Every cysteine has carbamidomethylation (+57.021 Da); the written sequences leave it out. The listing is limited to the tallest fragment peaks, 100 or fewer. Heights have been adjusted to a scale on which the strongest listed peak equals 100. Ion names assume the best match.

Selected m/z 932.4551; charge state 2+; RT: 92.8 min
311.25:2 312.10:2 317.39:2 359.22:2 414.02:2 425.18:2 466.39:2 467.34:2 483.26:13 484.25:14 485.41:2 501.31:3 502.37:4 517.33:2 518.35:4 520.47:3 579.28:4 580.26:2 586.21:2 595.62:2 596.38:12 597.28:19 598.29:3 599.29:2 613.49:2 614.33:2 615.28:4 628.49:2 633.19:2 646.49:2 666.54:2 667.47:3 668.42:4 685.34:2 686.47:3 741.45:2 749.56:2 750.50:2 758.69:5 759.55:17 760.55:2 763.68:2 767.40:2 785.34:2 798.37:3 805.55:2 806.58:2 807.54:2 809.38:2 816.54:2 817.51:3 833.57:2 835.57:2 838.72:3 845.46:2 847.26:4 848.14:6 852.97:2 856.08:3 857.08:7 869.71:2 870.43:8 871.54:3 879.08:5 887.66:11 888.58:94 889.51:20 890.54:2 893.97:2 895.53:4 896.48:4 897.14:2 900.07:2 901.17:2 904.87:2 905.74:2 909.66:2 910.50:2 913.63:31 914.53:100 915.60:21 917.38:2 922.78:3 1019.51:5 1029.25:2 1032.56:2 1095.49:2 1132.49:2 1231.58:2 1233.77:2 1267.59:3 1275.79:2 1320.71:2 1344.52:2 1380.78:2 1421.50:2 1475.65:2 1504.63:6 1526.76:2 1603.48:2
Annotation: y5 (633.19); y8 +EQE (1019.51); y9 +I (1132.49); b8 (845.46); b12 (1344.52); b13 +M (1475.65); y5-H2O (615.28); a8 (817.51)
Ranking:
- LDVDTSTIEQELMQNK (0.90)
Molecular formula: C77H130N20O31S; Calculated monoisotopic mass: 1862.8932 Da; Precursor error: +1.3 ppm; Intensity explained: 4%; Bond coverage: 5 of 15; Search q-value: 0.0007; From protein: DNA replication licensing factor MCM4 (MCM4, P30665); Location: 474-489; Organism: Saccharomyces cerevisiae; Residues the ladder does not order: L1-T7, E9-E11, Q14-K16

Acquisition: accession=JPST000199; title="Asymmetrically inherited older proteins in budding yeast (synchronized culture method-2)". Sampled organism(s): Saccharomyces cerevisiae. Experimental condition: run type: fraction series; material: daughter cells; time: one synchronized cell cycle from virgin G1 cells; fraction: 1. Digestion enzyme: trypsin. Data were collected on LTQ Orbitrap. Low-resolution MS/MS; allow 0.5 m/z on fragment masses.